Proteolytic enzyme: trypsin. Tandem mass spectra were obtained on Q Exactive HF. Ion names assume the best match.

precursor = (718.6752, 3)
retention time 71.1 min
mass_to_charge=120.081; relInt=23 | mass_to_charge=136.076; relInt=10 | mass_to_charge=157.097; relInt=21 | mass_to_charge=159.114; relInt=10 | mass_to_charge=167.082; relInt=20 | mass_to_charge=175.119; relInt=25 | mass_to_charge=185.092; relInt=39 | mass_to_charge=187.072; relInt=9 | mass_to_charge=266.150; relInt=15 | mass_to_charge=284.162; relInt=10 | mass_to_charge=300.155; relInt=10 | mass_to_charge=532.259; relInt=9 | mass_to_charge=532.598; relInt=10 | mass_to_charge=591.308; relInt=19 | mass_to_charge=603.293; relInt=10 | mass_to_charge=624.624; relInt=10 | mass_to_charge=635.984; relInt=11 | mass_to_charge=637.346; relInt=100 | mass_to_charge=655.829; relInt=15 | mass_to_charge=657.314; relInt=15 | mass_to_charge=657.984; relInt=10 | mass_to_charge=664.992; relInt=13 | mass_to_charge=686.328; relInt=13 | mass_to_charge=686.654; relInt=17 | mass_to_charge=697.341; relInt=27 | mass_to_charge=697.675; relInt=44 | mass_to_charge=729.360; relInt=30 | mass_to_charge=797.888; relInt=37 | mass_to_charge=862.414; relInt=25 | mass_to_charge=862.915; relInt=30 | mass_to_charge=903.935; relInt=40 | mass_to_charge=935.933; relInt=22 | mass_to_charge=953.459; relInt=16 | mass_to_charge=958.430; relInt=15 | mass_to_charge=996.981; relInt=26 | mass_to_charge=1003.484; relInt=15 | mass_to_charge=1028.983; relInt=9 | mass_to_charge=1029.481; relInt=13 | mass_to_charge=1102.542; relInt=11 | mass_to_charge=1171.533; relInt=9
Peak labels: 175.12 is y(1) +R | 637.35 is y(5) | 591.31 is y(10)++ | 655.83 is y(11)++ +E | 729.36 is y(12)++ +F | 797.89 is y(13)++ +H | 862.41 is y(14)++ +E | 935.93 is y(15)++ +M(ox) | 657.31 is y(16)+++ +V | 1028.98 is y(17)++ +S | 686.33 is y(17)+++ | 185.09 is b(2) +PS | 284.16 is b(3) +V | 903.94 is y(15)-CH4SO++ | 996.98 is y(17)-CH4SO++ | 167.08 is b(2)-H2O | 266.15 is b(3)-H2O | 157.10 is a(2) | 697.34 is precursor-CH4SO+++ | 120.08 is immonium F | 697.68 is precursor-CH4SO+++ isotope | 862.92 is y(14)++ isotope | 1029.48 is y(17)++ isotope
Suggested sequence: PSVM(ox)EHFETATRDPAFFR (confidence 0.99)
Mods: oxidation on M4
Formula: C96H140N26O29S
Precursor error: +1.7 ppm
Share of listed intensity explained: 76%
Observed mass: 2153.004 Da
Termini: one end was not made by the enzyme